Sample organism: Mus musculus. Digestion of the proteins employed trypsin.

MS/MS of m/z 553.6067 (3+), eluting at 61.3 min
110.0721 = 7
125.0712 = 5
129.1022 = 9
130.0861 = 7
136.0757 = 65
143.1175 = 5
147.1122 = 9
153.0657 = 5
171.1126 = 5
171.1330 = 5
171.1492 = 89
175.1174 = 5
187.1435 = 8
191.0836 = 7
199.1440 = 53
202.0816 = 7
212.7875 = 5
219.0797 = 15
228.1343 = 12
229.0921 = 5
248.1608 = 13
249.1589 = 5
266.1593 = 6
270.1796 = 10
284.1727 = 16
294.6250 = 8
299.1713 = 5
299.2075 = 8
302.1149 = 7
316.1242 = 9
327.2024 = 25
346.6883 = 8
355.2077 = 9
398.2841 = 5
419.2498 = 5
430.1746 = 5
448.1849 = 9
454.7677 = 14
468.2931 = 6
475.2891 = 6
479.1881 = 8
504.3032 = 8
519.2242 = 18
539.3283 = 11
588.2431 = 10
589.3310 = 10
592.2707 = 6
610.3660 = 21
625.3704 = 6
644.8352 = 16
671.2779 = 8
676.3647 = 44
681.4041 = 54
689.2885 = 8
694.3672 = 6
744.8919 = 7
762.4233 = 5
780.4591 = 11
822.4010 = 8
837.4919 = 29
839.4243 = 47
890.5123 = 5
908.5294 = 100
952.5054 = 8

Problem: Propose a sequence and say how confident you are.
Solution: M[+15.9949]ATQASTLYSNNITK
ID confidence: 0.99
Not ruled out: n/a

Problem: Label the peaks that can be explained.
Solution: 129.10 y1-18, 130.09 y1-17, 136.08 Imm-Y, 147.11 y1, 191.08 a2, 219.08 b2, 248.16 y2, 302.11 b3-18, 316.12 internal SNN, 430.17 b4-18, 448.18 b4, 475.29 y4, 479.19 internal YSNN, 519.22 b5, 588.24 b6-18, 589.33 y5, 676.36 y6, 689.29 b7-18, 822.40 y7-17, 839.42 y7, 952.51 y8
Looks chimeric with: VVAGVAAALAHK, 2+, precursor 553.84. Ions: 199.14 b2, 270.18 b3, 284.17 y2, 327.20 b4, 355.21 y3, 468.29 y4, 539.33 y5, 610.37 y6, 681.40 y7, 837.49 y9, 908.53 y10